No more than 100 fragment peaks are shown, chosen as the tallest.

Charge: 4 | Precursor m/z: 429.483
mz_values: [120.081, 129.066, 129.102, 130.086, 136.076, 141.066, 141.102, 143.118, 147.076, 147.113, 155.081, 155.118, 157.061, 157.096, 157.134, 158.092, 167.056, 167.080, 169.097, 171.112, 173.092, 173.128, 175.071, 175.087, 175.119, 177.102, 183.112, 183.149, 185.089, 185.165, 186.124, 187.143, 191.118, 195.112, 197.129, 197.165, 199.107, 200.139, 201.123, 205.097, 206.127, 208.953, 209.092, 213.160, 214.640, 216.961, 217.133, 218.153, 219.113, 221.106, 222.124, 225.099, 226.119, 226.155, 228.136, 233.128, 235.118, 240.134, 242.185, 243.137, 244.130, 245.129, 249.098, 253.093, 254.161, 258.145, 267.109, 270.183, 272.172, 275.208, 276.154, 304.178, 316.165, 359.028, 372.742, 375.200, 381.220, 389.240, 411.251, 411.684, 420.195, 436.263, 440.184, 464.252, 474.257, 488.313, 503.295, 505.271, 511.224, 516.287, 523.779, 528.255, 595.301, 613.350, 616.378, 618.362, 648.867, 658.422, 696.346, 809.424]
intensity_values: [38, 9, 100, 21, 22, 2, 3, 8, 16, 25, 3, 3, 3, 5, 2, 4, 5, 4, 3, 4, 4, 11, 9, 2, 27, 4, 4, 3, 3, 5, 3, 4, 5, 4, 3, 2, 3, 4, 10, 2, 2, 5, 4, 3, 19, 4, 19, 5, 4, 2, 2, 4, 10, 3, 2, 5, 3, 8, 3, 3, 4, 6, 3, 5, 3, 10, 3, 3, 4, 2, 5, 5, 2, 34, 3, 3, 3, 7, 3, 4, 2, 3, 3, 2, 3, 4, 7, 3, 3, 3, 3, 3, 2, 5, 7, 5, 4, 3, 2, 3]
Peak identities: 147.113: y1 +K | 276.154: y2 +E | 389.240: y3 +L | 488.313: y4 +V | 658.422: y6 +GI | 613.350: y12 2+ | 648.867: y13 2+ +A | 175.071: b2 +SS | 129.102: y1-H2O | 130.086: y1-NH3 | 258.145: y2-H2O | 157.061: b2-H2O | 147.076: a2 | 244.130: a3 | 270.183: internal GIV | 316.165: internal PFA | 120.081: imm. F
Top candidate: SSPFAGSSHAKGIVLEK (confidence 0.99)
Modifications: none | Theoretical neutral mass: 1713.9050 Da | Backbone bonds with an ion: 8 of 16 | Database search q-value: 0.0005 | Precursor neutral mass: 1713.903 Da

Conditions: Digestion was done with trypsin. Setup: Q Exactive, HCD.